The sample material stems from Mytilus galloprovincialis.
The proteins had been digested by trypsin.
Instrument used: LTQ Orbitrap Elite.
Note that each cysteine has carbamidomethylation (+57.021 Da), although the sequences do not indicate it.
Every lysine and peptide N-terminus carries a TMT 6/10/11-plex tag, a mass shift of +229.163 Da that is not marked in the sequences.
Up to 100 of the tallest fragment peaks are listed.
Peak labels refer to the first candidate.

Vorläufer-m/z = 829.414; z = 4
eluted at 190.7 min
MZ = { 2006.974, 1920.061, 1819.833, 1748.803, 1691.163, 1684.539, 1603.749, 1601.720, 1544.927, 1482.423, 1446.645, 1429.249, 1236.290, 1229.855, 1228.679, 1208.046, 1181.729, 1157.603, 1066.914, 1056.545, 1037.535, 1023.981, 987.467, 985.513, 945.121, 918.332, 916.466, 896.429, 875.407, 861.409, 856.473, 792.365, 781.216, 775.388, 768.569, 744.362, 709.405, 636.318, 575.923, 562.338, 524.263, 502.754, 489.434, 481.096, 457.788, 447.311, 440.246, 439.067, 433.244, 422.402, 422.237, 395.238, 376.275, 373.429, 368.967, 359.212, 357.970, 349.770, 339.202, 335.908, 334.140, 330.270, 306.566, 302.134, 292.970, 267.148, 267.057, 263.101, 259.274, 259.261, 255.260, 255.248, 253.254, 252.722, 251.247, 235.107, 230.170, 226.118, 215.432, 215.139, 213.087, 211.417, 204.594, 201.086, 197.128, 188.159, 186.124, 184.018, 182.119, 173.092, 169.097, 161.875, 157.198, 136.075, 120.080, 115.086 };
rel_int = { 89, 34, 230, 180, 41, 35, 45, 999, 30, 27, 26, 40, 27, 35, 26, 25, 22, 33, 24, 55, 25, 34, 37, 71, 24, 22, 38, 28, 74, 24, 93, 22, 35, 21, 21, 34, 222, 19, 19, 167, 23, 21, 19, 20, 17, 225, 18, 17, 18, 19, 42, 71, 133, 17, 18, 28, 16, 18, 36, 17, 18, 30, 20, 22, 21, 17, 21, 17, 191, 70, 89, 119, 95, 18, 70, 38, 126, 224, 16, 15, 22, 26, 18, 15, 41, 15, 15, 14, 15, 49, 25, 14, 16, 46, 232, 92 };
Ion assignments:
376.275	y1 +K
447.311	y2 +A
562.338	y3 +D
709.405	y4 +F
856.473	y5 +F
985.513	y6 +E
1056.545	y7 +A
1157.603	y8 +T
359.212	b1 +E
636.318	b3 +NY
502.754	b6^2 +RPD
1601.720	b11
1748.803	b12 +F
1819.833	b13 +A
775.388	b4-17
987.467	b6-17
792.365	b11-18^2
169.097	int(AP)
173.092	int(TA)
197.128	int(LT-18)
201.086	int(AE)
213.087	int(PD)
215.139	int(LT)
226.118	int(PQ)
235.107	int(YA)
263.101	int(DF)
302.134	int(TAE)
334.140	int(ADF)
339.202	int(PQL)
440.246	int(PQLT)
120.080	immonium F
136.075	immonium Y
230.170	intact tag
Candidate: ENYRPDFTYADFAPQLTAEFFDAK (99%)
Matched intensity: 61%
Bonds covered: 14 of 23
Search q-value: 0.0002
Species: Mytilus galloprovincialis
Precursor neutral mass: 3313.627 Da